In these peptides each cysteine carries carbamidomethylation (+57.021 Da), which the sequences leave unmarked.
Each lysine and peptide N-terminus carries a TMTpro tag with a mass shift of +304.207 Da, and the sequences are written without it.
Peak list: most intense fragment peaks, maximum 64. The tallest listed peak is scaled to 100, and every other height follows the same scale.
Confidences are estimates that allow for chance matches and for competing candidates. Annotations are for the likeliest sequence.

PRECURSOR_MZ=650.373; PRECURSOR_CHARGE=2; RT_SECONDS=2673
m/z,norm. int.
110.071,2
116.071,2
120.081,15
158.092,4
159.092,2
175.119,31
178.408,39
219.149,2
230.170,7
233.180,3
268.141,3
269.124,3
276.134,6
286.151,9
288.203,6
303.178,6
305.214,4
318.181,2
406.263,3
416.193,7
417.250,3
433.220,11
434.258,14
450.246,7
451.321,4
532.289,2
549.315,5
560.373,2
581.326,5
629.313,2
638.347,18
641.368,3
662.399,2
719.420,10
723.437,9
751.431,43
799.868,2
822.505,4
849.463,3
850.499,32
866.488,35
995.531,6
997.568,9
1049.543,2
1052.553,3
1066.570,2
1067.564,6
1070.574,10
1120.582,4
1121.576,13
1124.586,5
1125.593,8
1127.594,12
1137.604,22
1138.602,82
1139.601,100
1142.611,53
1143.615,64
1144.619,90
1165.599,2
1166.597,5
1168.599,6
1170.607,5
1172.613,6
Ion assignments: 175.119 y1, 303.178 y2, 450.246 y3, 549.315 y4, 662.399 y5, 719.420 y6, 866.488 y7, 434.258 b1, 581.326 b2, 638.347 b3, 751.431 b4, 850.499 b5, 997.568 b6, 158.092 y1-NH3, 286.151 y2-NH3, 433.220 y3-NH3, 532.289 y4-NH3, 849.463 y7-NH3, 406.263 a1, 723.437 a4, 822.505 a5, 641.368 precursor-H2O²⁺, 318.181 int(FGL), 417.250 int(FGLV), 120.081 imm(F), 305.214 intact tag
Assignment: EFGLVFQR
Assignment confidence: 99%
Chemical formula: C55[13C]7H95N13[15N]2O15
Calculated mass: 1298.7308 Da
Bond coverage: 7 of 7
Protein: General transcription factor IIH subunit 4 (GTF2H4, Q92759)
Residues: 267-274
Organism: Homo sapiens
Order not fixed by the main ion series: none

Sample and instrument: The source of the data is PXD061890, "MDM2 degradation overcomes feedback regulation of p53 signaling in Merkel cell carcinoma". Biological source: Homo sapiens. Digestion: trypsin. Setup: Orbitrap Fusion Lumos, HCD.